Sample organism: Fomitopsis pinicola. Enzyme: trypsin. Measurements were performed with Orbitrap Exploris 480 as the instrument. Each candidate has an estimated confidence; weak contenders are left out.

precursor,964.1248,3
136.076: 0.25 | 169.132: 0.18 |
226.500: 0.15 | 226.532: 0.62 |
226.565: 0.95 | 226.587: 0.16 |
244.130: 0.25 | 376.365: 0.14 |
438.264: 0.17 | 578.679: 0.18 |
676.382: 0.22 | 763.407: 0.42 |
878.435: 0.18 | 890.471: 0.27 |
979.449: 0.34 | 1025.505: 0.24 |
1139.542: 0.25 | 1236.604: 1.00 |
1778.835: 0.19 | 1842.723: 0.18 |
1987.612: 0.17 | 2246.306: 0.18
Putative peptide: TAALVSTDGSIESYC[Carbamidomethyl]VPNFDSPSVFAR, probability 90%
Formula: C126H192N32O44S
Theoretical neutral mass: 2889.3491 Da
Precursor mass error: +1.2 ppm
Share of listed intensity explained: 45%
Cleavages seen: 7 of 26
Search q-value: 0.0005
Observed mass: 2889.353 Da
Stretches of unproven order: T1-A3, L4-V16, P22-R27
Fragment assignments: immonium Y at 136.076; b3 at 244.130; b5-18 at 438.264; y6 at 676.382; y7 at 763.407; y8 at 878.435; y9 at 1025.505; y10 at 1139.542; y11 at 1236.604